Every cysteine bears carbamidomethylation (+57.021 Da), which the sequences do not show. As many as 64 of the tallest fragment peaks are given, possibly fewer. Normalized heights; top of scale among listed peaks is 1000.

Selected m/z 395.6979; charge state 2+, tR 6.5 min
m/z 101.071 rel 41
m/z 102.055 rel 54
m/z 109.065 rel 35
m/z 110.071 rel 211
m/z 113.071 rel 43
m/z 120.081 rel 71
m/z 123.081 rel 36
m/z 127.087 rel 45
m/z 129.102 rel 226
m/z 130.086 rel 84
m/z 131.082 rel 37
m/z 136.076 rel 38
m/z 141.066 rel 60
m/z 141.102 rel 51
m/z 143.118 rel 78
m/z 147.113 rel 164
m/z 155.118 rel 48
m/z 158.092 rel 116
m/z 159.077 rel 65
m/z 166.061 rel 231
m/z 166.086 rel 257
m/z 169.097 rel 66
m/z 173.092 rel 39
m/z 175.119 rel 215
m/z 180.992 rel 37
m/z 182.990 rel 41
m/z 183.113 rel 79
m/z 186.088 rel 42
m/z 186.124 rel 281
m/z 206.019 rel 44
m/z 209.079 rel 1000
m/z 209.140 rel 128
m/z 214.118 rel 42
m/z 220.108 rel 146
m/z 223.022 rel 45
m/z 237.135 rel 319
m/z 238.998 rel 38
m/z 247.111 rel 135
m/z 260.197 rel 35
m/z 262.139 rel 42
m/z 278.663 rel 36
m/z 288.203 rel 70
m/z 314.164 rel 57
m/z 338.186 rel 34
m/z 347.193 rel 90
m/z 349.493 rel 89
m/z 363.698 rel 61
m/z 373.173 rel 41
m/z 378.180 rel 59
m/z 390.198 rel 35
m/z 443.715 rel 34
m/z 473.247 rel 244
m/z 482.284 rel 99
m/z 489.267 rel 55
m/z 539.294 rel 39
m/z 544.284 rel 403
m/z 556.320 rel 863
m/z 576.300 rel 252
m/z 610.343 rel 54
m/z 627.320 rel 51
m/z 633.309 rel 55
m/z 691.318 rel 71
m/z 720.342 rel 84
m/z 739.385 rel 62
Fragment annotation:
175.119 y1 +R
473.247 y4 +PSN
544.284 y5 +A
691.318 y6 +M(ox)
247.111 b2 +VM(ox)
158.092 y1-NH3
627.320 y6-CH4SO
183.113 b2-CH4SO
363.698 parent-CH4SO^2+
Candidate peptides:
- VM(ox)APSNR | firm, 98%
Mods: oxidation on M2; Molecular formula: C31H55N11O11S; Calculated monoisotopic mass: 789.3803 Da; Error: +1.2 ppm; Matched intensity: 18%; Bonds covered: 4 of 6; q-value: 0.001; Neutral mass: 789.381 Da

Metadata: The digesting enzyme was trypsin. Fragmentation was carried out by HCD, with Orbitrap Exploris 480 as the instrument.